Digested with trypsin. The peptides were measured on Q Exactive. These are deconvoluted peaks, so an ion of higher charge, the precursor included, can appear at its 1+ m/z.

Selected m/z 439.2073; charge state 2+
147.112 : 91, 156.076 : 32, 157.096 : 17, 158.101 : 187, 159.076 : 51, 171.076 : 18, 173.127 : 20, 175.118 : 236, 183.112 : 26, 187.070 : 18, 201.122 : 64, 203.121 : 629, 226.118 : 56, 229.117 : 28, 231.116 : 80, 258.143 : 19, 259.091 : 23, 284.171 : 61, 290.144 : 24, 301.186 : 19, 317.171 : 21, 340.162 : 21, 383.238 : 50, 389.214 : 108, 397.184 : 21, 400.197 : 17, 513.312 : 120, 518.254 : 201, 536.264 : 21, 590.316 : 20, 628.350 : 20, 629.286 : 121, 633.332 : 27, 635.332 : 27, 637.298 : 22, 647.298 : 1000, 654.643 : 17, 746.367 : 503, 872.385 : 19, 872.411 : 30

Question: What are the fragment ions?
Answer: y1 (175.118), y2 (290.144), y3 (389.214), y4 (518.254), y5 (647.298), y6 (746.367), b2 (231.116), y5-H2O (629.286), a2 (203.121), internal-VE-CO (201.122), internal-VE (229.117), internal-EE (259.091)

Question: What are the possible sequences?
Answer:
  MVEEVDR: 0.99

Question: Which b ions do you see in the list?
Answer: b2.

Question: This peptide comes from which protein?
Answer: Paladin (PALD1, Q9ULE6), residues 371 to 377.